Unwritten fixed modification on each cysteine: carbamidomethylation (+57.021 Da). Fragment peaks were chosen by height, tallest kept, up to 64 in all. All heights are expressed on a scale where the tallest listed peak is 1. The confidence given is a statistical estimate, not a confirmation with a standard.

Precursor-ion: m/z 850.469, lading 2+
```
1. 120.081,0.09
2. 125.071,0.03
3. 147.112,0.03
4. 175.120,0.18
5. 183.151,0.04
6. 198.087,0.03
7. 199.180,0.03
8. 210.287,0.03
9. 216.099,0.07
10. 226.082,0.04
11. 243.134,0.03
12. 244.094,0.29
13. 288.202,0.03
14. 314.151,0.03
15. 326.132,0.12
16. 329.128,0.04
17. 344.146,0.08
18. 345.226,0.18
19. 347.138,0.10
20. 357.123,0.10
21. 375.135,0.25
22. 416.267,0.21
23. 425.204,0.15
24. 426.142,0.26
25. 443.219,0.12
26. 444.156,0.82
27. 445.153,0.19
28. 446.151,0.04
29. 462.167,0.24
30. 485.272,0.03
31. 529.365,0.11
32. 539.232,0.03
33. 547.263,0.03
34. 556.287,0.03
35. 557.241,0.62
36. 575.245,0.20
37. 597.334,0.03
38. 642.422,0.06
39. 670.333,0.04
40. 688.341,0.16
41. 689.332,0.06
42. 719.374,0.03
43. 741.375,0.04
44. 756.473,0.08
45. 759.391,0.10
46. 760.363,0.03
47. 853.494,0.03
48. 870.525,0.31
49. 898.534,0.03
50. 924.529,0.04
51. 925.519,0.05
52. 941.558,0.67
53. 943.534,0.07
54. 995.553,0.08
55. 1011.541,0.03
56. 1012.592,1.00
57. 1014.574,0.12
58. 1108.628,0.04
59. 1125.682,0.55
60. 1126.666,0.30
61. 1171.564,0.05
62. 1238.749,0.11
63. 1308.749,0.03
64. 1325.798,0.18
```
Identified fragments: 1012.592 = y10, 444.156 = b4-H2O, 941.558 = y9, 557.241 = b5-H2O, 1125.682 = y11, 870.525 = y8, 244.094 = b2, 375.135 = b3, 462.167 = b4, 416.267 = y4, 575.245 = b5, 1325.798 = y13, 345.226 = y3, 175.120 = y1, 688.341 = b6, 1238.749 = y12, 357.123 = b3-H2O, 347.138 = a3, 756.473 = y7, 995.553 = y10-NH3, 216.099 = a2, 642.422 = y6, 1171.564 = b11, 1108.628 = y11-NH3, 670.333 = b6-H2O, 226.082 = b2-H2O, 741.375 = b7-H2O, 924.529 = y9-NH3, 853.494 = y8-NH3, 288.202 = y2, 1308.749 = y13-NH3
Plausible peptides:
  (+27.99)-NTMSLLAANNLLAGLR | good, 90%
Formula: C72H126N22O23S
Cleavages seen: 14 of 15
Protein: Glyoxylate reductase/hydroxypyruvate reductase (GRHPR, Q9UBQ7)
Protein positions: 303-318
Precursor neutral mass: 1698.923 Da
Stretches of unproven order: N1-T2

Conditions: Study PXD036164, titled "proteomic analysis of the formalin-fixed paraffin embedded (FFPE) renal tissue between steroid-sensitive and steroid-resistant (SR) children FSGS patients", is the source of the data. The sample originates from Homo sapiens. Recorded for this sample: material: kidney biopsy, formalin-fixed paraffin-embedded; clinical group: focal segmental glomerulosclerosis (children). Proteolysis: trypsin. The spectra come from Q Exactive HF, and fragmentation was by HCD.